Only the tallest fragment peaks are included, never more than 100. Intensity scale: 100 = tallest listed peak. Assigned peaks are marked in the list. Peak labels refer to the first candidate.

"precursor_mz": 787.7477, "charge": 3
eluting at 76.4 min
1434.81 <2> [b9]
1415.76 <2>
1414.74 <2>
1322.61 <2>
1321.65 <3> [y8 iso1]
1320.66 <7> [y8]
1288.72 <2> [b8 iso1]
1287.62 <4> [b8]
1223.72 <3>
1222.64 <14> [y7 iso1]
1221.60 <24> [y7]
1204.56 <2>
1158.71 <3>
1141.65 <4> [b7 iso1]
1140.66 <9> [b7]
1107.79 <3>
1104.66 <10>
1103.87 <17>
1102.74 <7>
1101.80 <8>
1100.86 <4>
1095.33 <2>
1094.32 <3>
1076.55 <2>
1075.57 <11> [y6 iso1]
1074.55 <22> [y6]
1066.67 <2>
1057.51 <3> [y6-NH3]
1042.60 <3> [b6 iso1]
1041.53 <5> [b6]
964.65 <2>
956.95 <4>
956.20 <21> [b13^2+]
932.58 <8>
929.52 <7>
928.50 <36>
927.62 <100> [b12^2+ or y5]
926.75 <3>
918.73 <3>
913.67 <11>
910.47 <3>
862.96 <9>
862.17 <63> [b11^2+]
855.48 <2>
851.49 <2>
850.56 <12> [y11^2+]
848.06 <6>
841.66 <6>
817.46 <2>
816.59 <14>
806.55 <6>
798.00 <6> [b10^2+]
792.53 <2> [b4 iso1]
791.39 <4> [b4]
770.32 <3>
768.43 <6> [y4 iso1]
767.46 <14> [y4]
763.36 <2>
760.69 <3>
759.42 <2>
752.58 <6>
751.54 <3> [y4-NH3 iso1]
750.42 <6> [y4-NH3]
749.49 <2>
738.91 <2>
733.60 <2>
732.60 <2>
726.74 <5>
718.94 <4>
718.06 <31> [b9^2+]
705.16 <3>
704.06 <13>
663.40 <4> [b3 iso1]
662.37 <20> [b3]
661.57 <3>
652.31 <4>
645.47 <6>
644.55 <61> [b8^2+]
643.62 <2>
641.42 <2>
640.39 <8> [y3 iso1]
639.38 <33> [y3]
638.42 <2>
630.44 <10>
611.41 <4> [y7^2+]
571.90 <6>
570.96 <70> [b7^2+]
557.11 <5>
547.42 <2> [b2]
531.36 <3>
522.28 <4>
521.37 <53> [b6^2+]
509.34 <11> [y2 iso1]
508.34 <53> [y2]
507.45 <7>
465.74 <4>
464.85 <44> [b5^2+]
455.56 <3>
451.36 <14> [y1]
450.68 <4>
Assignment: [+304.2071]-LEDEHLVFFC[+57.0215]QMGK[+304.2071], 99%
Mods: a TMTpro tag on the N-terminus, carbamidomethylation on C10 and a TMTpro tag on K14
Precursor error: +2.5 ppm
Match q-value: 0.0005
Organism: Homo sapiens
Residues the ladder does not order: L1-E2

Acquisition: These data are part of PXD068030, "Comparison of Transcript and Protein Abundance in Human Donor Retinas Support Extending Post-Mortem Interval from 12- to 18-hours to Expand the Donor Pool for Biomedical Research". Source species: Homo sapiens. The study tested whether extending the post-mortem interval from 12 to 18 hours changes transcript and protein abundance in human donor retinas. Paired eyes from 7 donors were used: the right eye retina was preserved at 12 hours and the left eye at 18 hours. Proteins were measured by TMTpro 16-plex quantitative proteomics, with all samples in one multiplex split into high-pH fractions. Recorded for this sample: material: retina (macular punch inferior to fovea); mixed in multiplex: post-mortem interval 12 h and 18 h, 7 donors; fraction: high pH fraction 30% acetonitrile. For digestion, trypsin was used. The measurements used Orbitrap Eclipse as the mass spectrometer and CID for fragmentation. Expect fragment mass errors of up to 0.5 m/z.